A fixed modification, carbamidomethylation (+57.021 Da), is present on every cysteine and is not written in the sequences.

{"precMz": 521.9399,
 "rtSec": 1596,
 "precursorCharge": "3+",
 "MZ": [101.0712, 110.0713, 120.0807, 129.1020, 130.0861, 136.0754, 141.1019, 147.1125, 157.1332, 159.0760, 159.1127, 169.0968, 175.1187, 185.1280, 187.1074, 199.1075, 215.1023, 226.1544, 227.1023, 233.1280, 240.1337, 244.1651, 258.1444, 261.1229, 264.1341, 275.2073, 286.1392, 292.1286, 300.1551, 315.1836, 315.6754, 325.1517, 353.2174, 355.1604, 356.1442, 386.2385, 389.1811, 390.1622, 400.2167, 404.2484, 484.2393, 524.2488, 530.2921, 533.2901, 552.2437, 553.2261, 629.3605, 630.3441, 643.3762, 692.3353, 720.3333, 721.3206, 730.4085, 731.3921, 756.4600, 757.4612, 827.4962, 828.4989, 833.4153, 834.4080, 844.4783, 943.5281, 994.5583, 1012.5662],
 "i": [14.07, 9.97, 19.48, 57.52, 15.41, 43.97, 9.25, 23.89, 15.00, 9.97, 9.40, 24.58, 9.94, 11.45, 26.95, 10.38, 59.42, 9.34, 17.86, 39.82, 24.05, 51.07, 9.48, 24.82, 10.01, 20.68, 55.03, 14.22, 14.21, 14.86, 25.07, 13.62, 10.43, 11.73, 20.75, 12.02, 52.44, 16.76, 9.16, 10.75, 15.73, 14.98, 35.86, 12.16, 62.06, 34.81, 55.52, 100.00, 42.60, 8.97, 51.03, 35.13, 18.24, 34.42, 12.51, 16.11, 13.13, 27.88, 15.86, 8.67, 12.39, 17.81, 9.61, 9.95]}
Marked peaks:
101.0712: immonium Q
129.1020: y1-H2O
130.0861: y1-NH3
136.0754: immonium Y
147.1125: y1
233.1280: a2
258.1444: y4-H2O++
261.1229: b2
275.2073: y2
315.6754: y5++
356.1442: internal PEQ(+0.98)
386.2385: y3-H2O
389.1811: b3
404.2484: y3
484.2393: internal PEQ(+0.98)K
524.2488: a4
533.2901: y4
552.2437: b4
630.3441: y5
692.3353: a6
720.3333: b6
731.3921: y6
833.4153: b7
844.4783: y7
994.5583: y9-H2O
1012.5662: y9
Best match: PYQYPALTPEQ(+0.98)KK, probability 0.98
Modifications: deamidation on Q11 | Elemental formula: C73H110N16O22 | Monoisotopic mass: 1562.7981 Da | Error: -0.1 ppm | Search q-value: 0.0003 | Species: Homo sapiens | Measured neutral mass: 1562.798 Da

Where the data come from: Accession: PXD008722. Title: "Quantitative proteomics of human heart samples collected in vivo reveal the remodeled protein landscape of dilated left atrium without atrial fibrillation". The biological material was derived from Homo sapiens. Sample conditions: material: right atrium biopsy; clinical group: mitral valve regurgitation; fraction: 11. Proteolysis: trypsin. The instrument in this experiment was Q Exactive; ions were fragmented by HCD.